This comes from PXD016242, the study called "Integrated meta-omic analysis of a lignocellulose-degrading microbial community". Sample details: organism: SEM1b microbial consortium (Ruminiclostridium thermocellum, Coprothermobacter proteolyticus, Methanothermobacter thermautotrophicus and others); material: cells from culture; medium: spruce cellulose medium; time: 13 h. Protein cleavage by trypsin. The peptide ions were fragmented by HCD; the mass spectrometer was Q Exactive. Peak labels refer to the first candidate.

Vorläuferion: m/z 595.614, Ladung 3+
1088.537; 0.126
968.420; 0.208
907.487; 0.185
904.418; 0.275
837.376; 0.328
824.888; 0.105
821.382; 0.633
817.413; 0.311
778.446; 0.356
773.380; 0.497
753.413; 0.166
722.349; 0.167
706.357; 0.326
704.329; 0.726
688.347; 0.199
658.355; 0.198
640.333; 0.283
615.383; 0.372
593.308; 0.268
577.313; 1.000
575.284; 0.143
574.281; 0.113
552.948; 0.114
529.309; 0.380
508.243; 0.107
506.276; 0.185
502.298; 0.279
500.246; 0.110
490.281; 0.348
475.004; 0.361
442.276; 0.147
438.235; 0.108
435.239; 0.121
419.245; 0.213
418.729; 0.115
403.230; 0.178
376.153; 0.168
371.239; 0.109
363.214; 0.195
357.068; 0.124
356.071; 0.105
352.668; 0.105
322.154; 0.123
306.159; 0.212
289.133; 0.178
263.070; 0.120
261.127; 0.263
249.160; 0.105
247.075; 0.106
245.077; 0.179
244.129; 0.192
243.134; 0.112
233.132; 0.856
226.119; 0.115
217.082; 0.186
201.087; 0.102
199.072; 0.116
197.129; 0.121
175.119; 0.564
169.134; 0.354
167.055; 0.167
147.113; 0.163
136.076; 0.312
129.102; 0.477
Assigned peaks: {"577.313": "y5", "233.132": "a2", "704.329": "b6", "821.382": "y7", "175.119": "y1", "490.281": "y4", "706.357": "y6", "817.413": "b7", "640.333": "b6-CH4SO", "904.418": "y8-CH4SO", "261.127": "b2", "419.245": "y3", "306.159": "y2", "968.420": "y8", "688.347": "y6-H2O", "244.129": "int DK", "217.082": "int ES", "245.077": "int DE", "289.133": "y2-NH3", "376.153": "b3", "753.413": "b7-CH4SO", "575.284": "b5", "197.129": "b2-CH4SO", "263.070": "int M(+15.99)D", "199.072": "int ES-H2O", "574.281": "precursor-CH4SO+++", "243.134": "int EI", "352.668": "b6++", "201.087": "int AE"}
Putative IDs:
- M(+15.99)IDKAEIM(+15.99)DESAIMR	99%
Mods: oxidation on M1 and oxidation on M8; Molecular formula: C72H125N19O27S3; Monoisotopic mass: 1783.8154 Da; Bonds covered: 12 of 14; Protein match: Bifunctional protein PyrR (pyrR, A3DE09); Position in protein: 1-15; Measured neutral mass: 1783.820 Da